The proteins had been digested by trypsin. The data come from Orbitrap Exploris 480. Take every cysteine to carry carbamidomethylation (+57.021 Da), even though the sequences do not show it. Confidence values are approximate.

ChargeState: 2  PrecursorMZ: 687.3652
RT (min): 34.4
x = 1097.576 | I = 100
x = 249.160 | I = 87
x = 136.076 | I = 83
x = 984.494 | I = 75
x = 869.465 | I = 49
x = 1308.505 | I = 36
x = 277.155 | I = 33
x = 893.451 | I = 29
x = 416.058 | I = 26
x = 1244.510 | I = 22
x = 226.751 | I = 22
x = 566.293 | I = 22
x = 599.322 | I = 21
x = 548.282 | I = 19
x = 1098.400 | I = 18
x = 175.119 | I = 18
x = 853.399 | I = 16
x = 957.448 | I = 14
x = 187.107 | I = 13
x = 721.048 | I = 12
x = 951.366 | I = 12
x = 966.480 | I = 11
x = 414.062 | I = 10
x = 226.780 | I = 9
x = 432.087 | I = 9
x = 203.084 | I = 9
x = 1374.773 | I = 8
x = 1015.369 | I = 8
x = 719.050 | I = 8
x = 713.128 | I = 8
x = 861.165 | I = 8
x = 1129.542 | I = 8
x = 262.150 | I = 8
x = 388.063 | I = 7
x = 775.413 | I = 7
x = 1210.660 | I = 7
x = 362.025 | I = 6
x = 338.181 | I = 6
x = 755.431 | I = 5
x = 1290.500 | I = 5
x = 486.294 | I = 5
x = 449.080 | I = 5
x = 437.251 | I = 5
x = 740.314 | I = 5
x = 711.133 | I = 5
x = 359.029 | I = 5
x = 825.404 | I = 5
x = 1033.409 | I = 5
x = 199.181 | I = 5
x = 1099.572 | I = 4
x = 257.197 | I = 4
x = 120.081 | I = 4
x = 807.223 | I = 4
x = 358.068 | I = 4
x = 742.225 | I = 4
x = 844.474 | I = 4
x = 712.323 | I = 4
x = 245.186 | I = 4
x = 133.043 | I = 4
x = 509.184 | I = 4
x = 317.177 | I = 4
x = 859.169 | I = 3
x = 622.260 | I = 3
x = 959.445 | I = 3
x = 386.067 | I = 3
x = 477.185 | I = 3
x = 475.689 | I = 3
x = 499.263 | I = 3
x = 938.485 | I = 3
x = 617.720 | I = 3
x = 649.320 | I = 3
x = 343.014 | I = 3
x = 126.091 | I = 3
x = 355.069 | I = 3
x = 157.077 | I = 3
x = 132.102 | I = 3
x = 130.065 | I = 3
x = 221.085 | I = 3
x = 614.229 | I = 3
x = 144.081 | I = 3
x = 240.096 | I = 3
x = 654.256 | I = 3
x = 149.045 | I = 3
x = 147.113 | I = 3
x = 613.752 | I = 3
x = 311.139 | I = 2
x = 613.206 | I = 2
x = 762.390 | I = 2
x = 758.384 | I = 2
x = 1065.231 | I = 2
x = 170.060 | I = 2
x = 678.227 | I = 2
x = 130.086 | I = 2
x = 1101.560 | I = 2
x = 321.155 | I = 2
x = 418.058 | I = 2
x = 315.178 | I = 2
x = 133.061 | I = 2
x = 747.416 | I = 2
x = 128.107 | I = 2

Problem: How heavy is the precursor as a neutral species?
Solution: M = (m/z − 1.00728) × 2 = 1372.716 Da.

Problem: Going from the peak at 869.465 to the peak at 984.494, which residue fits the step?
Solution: Gap 115.029: aspartate (D), residue mass 115.027.

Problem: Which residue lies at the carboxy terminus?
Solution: Residue: leucine or isoleucine (L/I).

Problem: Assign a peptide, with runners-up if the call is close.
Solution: YLIDNRPPCIL (prob. 0.99)

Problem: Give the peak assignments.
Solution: 132.102 -> y1; 245.186 -> y2; 599.322 -> y5; 869.465 -> y7; 984.494 -> y8; 1097.576 -> y9; 1210.660 -> y10; 277.155 -> b2; 775.413 -> b6; 1129.542 -> b9; 966.480 -> y8-H2O; 758.384 -> b6-NH3; 249.160 -> a2; 747.416 -> a6; 499.263 -> int IDNR; 133.043 -> imm. C(cam); 136.076 -> imm. Y